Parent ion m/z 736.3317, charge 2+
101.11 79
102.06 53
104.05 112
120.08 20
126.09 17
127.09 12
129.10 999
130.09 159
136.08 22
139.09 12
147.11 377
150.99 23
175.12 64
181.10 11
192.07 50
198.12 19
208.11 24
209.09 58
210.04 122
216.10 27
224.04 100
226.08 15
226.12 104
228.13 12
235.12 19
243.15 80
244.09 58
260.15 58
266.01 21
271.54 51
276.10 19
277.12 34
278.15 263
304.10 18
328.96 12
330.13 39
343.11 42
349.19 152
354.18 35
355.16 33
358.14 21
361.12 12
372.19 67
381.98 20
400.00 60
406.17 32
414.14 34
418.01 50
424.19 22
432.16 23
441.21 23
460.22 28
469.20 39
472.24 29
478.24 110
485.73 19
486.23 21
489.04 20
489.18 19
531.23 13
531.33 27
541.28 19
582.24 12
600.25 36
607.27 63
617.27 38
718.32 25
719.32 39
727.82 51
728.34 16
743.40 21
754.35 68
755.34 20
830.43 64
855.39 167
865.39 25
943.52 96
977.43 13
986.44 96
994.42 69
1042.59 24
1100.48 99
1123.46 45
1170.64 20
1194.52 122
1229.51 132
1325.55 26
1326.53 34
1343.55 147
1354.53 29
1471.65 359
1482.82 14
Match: KNENMTFEEAMK (confidence 99%)
Theoretical neutral mass: 1470.6483 Da
Precursor error: +0.4 ppm
Intensity explained: 74%
Cleavages seen: 11 of 11
Species: Bacillus subtilis
Measured neutral mass: 1470.649 Da
Stretches of unproven order: none
Assignments: 129.10 (y1-H2O) | 147.11 (y1) | 1471.65 (parent) | 278.15 (y2) | 855.39 (y7) | 130.09 (y1-NH3) | 349.19 (y3) | 1343.55 (y11) | 1229.51 (y10) | 1194.52 (b10) | 104.05 (M immonium) | 478.24 (y4) | 226.12 (b2-NH3) | 1100.48 (y9) | 986.44 (y8) | 243.15 (b2) | 101.11 (a1) | 994.42 (b8) | 754.35 (y6) | 372.19 (b3) | 607.27 (y5) | 244.09 (internal-NE) | 102.06 (E immonium) | 727.82 (parent-NH3²⁺) | 1123.46 (b9) | 469.20 (b4-NH3) | 330.13 (internal-EEA) | 617.27 (b5) | 600.25 (b5-NH3) | 354.18 (b3-H2O) | 277.12 (internal-FE) | 1326.53 (y11-NH3) | 355.16 (b3-NH3) | 460.22 (y4-H2O) | 216.10 (internal-NE-CO) | 1325.55 (b11) | 865.39 (b7) | 718.32 (b6) | 424.19 (b7-H2O²⁺) | 486.23 (b4) | 358.14 (internal-NEN) | 120.08 (F immonium) | 226.08 (internal-NE-H2O)

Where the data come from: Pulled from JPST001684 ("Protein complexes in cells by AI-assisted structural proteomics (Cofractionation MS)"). Species of origin: Bacillus subtilis subsp. subtilis str. 168. Recorded for this sample: strain: 168. Proteins were subjected to digestion with trypsin. Run on Q Exactive.